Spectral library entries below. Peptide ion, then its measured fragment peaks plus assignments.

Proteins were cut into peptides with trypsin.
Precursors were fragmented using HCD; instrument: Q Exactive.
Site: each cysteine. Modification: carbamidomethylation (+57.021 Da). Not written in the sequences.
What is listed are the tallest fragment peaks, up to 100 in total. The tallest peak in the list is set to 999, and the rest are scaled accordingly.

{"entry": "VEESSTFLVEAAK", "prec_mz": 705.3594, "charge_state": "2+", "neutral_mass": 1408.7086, "peaks": [[101.071,98],[102.055,229,"imm E"],[104.053,65],[110.071,195],[112.087,45],[120.081,609,"imm F"],[129.102,480,"y1-H2O"],[130.086,139,"y1-NH3"],[133.043,79],[136.076,477],[141.102,44],[147.113,308,"y1"],[157.133,109],[159.091,101],[167.082,52],[169.133,49],[171.076,76],[173.128,64],[175.119,323],[179.048,49],[183.076,62],[183.113,101],[183.148,46],[185.092,94],[185.128,181],[185.165,51],[189.088,44],[191.118,222],[195.113,52],[197.128,95],[199.070,85],[199.108,45],[199.180,57],[200.103,85],[200.138,54,"y2-H2O"],[201.086,46],[201.123,999,"a2"],[204.134,50],[213.086,65],[213.123,48],[213.159,76],[215.138,97],[217.081,92],[218.150,178,"y2"],[219.114,100],[225.195,64],[226.118,51],[227.139,102],[229.118,816,"b2"],[231.097,48],[233.058,97],[233.094,72],[241.081,85],[243.134,69],[244.164,45],[245.076,75],[249.159,101],[251.068,746],[253.191,56],[259.091,89],[261.090,56],[261.160,43],[262.085,45],[263.140,47],[279.132,50],[283.145,121],[288.202,47],[289.186,141,"y3"],[316.114,62],[326.148,53],[328.114,59],[338.181,58],[344.162,104],[346.086,51],[358.161,87,"b3"],[383.190,45],[417.166,916],[418.229,246,"y4"],[517.299,177,"y5"],[556.305,62],[573.302,51],[583.266,346],[630.383,142,"y6"],[645.308,86],[662.335,84],[687.237,63],[688.315,95],[761.370,59],[777.452,104,"y7"],[799.349,77],[807.371,51],[875.435,60],[878.502,96,"y8"],[894.415,49],[965.529,113,"y9"],[1052.563,159,"y10"],[1125.620,51],[1157.528,47],[1163.603,48,"y11-H2O"],[1181.602,207,"y11"]]}
Match confidence: confident, 99%

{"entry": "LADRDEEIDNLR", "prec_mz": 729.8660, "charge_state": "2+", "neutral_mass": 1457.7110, "peaks": [[101.071,55],[102.056,97,"imm E"],[104.053,203],[110.071,114],[112.087,50,"imm R-NH3"],[115.087,50],[120.081,605],[127.087,71],[129.102,352],[130.086,115],[133.043,60],[133.086,160],[136.076,539],[141.102,54],[147.113,262],[155.082,72],[157.134,80,"a2"],[158.093,84,"y1-NH3"],[169.097,71],[171.113,57],[171.149,110],[173.129,92],[175.119,581,"y1"],[181.097,80],[182.081,100],[183.113,65],[183.149,75],[185.128,65,"b2"],[186.123,133],[193.097,465],[199.071,55],[199.108,103],[199.144,66],[201.105,95],[201.125,156],[207.113,95],[211.144,59],[213.086,56],[217.081,80],[217.137,126],[221.092,193],[227.103,73],[228.134,75],[229.120,78],[233.057,70],[234.145,58],[235.108,67],[251.068,627],[260.197,94],[262.070,115],[263.139,53],[288.203,56,"y2"],[290.114,79],[300.155,54,"b3"],[308.125,93],[327.201,72],[329.149,179],[341.219,68],[383.191,53],[402.246,312,"y3"],[436.186,99],[441.177,57],[447.718,86],[451.188,139],[474.203,49],[476.247,73],[479.183,999],[507.285,102],[515.330,92],[531.227,49],[556.247,54],[564.798,54],[571.284,60,"b5"],[577.294,141],[580.288,185,"y9++"],[593.270,50],[599.260,61],[616.767,76],[630.368,65],[665.292,270],[669.432,111],[673.328,48,"y11++"],[678.340,330],[685.403,50],[721.354,109,"precursor-NH3++"],[759.395,66,"y6"],[788.448,53],[825.413,120],[829.364,82,"b7"],[893.347,55],[912.443,262],[1003.469,59,"y8"],[1013.556,48],[1022.400,62],[1057.482,210,"b9"],[1128.586,50],[1132.526,697],[1171.521,51,"b10"],[1232.529,220],[1257.597,55]]}
Match confidence: confident, 99%

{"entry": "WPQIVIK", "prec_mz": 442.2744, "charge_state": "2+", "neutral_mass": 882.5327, "peaks": [[69.071,17],[70.066,293,"imm P"],[72.081,206,"imm V"],[73.047,29],[74.061,18],[84.045,39,"imm Q-NH3"],[84.081,135,"imm K-NH3"],[86.097,999,"imm L/I"],[88.040,20],[89.060,28],[91.058,65],[96.144,25],[98.097,61],[101.071,83,"imm Q"],[102.055,27],[104.107,23],[110.071,27],[112.112,62],[115.087,19],[120.081,184],[129.102,198,"y1-H2O"],[130.050,19],[130.065,76],[130.086,139,"y1-NH3"],[132.081,173],[136.076,218],[147.044,21],[147.113,239,"y1"],[149.045,79],[157.133,344],[159.091,571,"imm W"],[165.055,102],[167.055,223],[169.133,130],[170.060,666],[173.129,29],[175.015,20],[175.119,47],[177.031,34],[182.081,153],[183.149,76],[185.128,118],[185.164,19],[197.128,180],[199.180,47],[201.123,34],[211.144,101],[213.159,43],[214.155,18],[217.136,32],[221.084,229],[226.118,145],[227.140,35],[227.174,24],[230.077,45],[230.113,31],[233.057,40],[233.164,34],[235.144,49],[239.095,739],[239.116,28],[241.154,42],[242.151,20],[245.131,28],[246.181,73],[251.068,257],[253.096,23],[256.144,25,"a2"],[260.197,77,"y2"],[261.159,76],[263.139,45],[284.139,30,"b2"],[285.009,49],[298.212,19],[299.061,157],[310.212,105],[329.145,17],[339.203,144,"int(PQI)"],[341.220,27,"int(QIV)"],[342.182,33],[342.238,20,"y3-NH3"],[342.712,20],[349.232,71,"y6++"],[355.069,90],[359.265,51,"y3"],[362.723,19],[378.145,18],[395.172,21,"b3-NH3"],[410.276,27],[432.672,26],[433.760,21,"precursor-NH3++"],[434.175,32],[438.270,125,"int(PQIV)"],[456.318,128],[472.349,58,"y4"],[551.357,27,"int(PQIVI)"],[587.359,56],[600.408,24,"y5"],[697.459,145,"y6"],[700.443,41]]}
Match confidence: confident, 98%

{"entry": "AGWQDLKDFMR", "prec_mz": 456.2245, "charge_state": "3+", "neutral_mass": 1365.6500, "peaks": [[96.144,53],[98.097,32],[101.071,393,"a2"],[102.055,43],[104.053,85,"imm M"],[104.107,169],[110.072,999],[112.112,113],[120.081,292,"imm F"],[129.066,232,"b2"],[129.102,547],[130.050,42],[130.065,135],[130.086,68],[132.081,316],[136.076,103],[143.118,35],[146.096,35],[147.113,78],[156.077,42],[157.097,72],[158.060,47],[158.092,56,"y1-NH3"],[159.092,790,"imm W"],[160.111,41],[169.134,100],[170.060,230],[171.112,40],[175.119,271,"y1"],[177.031,51],[183.149,158],[184.073,192],[187.086,151],[197.128,166],[197.165,35],[199.087,30],[201.086,31],[201.123,69],[204.113,53],[205.100,101],[211.144,104],[213.087,37],[216.113,283],[217.133,94],[223.108,33],[225.159,31],[226.080,55],[229.118,43],[233.057,42],[233.094,38],[244.088,44],[244.111,199],[245.131,81],[251.068,505],[251.149,34],[269.160,168],[298.118,63],[304.986,33],[306.158,86,"y2"],[310.212,64],[315.143,51,"b3"],[339.168,39],[348.678,105,"y5++"],[357.174,33,"int(QDL)"],[375.711,56],[381.709,55],[389.708,64],[396.119,33],[398.712,57],[405.221,127,"y6++"],[430.170,38,"int(WQD)"],[437.230,32],[438.273,213],[439.188,57],[447.170,30],[453.227,323,"y3"],[462.733,39,"y7++"],[517.758,197,"y8-H2O++"],[518.252,300,"y8-NH3++"],[526.763,91,"y8++"],[551.272,35],[552.268,37],[568.254,434,"y4"],[569.319,51],[570.319,150],[583.274,47],[611.295,46,"y9-NH3++"],[619.804,59,"y9++"],[629.278,33],[640.352,42],[641.350,114],[648.312,100,"y10++"],[665.356,34],[696.349,230,"y5"],[809.435,178,"y6"],[924.460,242,"y7"],[1034.505,32,"y8-H2O"],[1035.496,89,"y8-NH3"],[1036.486,32],[1052.521,119,"y8"]]}
Match confidence: confident, 99%

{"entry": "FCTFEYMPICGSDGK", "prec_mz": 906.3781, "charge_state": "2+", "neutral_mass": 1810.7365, "peaks": [[127.087,48],[129.102,154,"y1-H2O"],[130.065,37],[130.086,85,"y1-NH3"],[133.043,68,"imm C(cam)"],[136.076,173,"imm Y"],[147.113,131,"y1"],[155.081,39],[159.091,185],[165.102,462],[171.076,53],[175.119,47],[183.149,76,"int(PI-CO)"],[184.108,52],[189.102,32],[191.118,75],[204.134,107,"y2"],[211.144,55,"int(PI)"],[212.103,155],[217.098,119],[217.132,48],[221.128,108,"int(TF-CO)"],[226.118,41],[229.130,149],[231.114,69,"int(TF-H2O)"],[240.098,31],[244.074,31,"int(CT-H2O)"],[245.077,34],[245.129,41],[249.123,107,"int(TF)"],[251.067,51],[257.124,32],[262.085,54,"int(CT)"],[263.139,55],[266.076,42],[277.118,107,"int(FE)"],[278.153,109],[280.111,91,"a2"],[283.143,36],[291.080,99],[293.112,42,"int(EY)"],[295.140,33],[300.134,127],[308.106,314,"b2"],[316.126,41],[318.145,274],[319.159,47,"y3"],[323.134,106],[340.161,168],[346.123,32],[357.188,48],[360.154,77,"y7-NH3++"],[371.174,75,"int(PIC)"],[378.166,103,"int(TFE)"],[391.143,172,"b3-H2O"],[401.167,79],[403.160,34],[406.192,55,"y4"],[409.153,146,"b3"],[420.117,75,"int(CGSD)"],[429.174,34],[440.179,68,"int(FEY)"],[451.194,62],[463.214,201,"y5"],[464.231,131],[468.221,88],[514.257,38],[523.218,46],[538.200,80],[541.226,31,"int(TFEY)"],[579.259,88],[596.276,43],[605.234,55,"y6-H2O"],[606.216,51,"y6-NH3"],[612.242,32],[623.245,398,"y6"],[630.254,146,"int(PICGSD)"],[636.270,36],[653.298,41],[680.308,107],[705.280,42],[736.327,50,"y7"],[761.287,31],[809.347,79],[815.372,94,"y8-H2O"],[816.365,79],[833.381,999,"y8"],[964.422,285,"y9"],[995.427,104],[1127.484,219,"y10"],[1158.489,38],[1215.512,132],[1238.509,34,"y11-H2O"],[1256.528,122,"y11"],[1326.540,53],[1343.574,39],[1379.581,92],[1403.595,87,"y12"],[1454.615,43],[1504.639,99,"y13"]]}
Match confidence: confident, 99%